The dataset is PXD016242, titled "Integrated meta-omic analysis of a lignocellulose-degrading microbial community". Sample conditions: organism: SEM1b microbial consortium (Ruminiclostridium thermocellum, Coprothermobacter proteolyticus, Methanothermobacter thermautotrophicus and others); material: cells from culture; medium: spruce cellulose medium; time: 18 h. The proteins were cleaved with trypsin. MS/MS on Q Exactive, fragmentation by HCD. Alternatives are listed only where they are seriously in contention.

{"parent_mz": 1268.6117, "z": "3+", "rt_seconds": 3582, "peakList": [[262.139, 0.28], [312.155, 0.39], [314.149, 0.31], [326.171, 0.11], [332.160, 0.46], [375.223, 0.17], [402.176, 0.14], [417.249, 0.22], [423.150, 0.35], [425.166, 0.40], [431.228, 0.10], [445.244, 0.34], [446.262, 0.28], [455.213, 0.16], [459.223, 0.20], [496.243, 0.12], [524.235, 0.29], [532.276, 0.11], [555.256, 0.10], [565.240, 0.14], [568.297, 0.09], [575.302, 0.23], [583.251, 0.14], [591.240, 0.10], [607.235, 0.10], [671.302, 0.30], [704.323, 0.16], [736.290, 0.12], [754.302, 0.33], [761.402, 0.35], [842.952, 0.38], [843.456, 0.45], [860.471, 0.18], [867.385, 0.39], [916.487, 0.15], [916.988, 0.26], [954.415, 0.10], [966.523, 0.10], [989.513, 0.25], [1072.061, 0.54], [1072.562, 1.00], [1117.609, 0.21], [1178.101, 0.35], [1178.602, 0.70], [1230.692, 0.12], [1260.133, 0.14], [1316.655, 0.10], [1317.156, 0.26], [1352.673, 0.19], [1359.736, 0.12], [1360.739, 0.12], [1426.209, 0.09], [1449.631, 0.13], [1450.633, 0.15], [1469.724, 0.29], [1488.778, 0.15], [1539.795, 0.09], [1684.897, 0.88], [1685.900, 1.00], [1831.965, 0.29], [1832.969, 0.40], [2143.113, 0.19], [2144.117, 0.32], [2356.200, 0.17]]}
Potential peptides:
1. YSGDPSFISFAGGYPDPDVFPVEELKEVSVEALDK (prob. 99%)
PTMs: none | Chemical formula: C175H255N37O58 | Calculated mass: 3802.8142 Da | Intensity explained: 86% | Protein match: Aminotransferase, class I (COPRO5265_0556, B5Y814) | Location: 25-59 | Precursor neutral mass: 3802.813 Da | Residues whose order the peaks leave open: Y1-D4, P5-S6, F10-A11, G12-Y14, P15-D16, P17-V19, P21-V22, S29-V30, D34-K35
Matched peaks:
262.139: y2
312.155: internal PDV
314.149: internal PSF-H2O
326.171: internal PVE
332.160: internal PSF
375.223: y3
423.150: b4
425.166: internal PDPD
445.244: internal PSFI
446.262: y4
455.213: internal PVEE
459.223: internal PDVF
524.235: internal PDPDV
532.276: internal PSFIS
568.297: internal PVEEL
575.302: y5
607.235: b6
671.302: internal PDPDVF
736.290: b7-H2O
754.302: b7
761.402: y7
842.952: y15^2
843.456: y15^2+i
860.471: y8
867.385: b8
916.487: y16^2
916.988: y16^2+i
954.415: b9
989.513: y9
1072.061: y19^2
1072.562: y19^2+i
1117.609: y10
1178.101: y21^2
1178.602: y21^2+i
1230.692: y11
1316.655: y24^2
1317.156: y24^2+i
1359.736: y12
1360.739: y12+i
1449.631: b14
1450.633: b14+i
1488.778: y13
1684.897: y15
1685.900: y15+i
1831.965: y16
1832.969: y16+i
2143.113: y19
2144.117: y19+i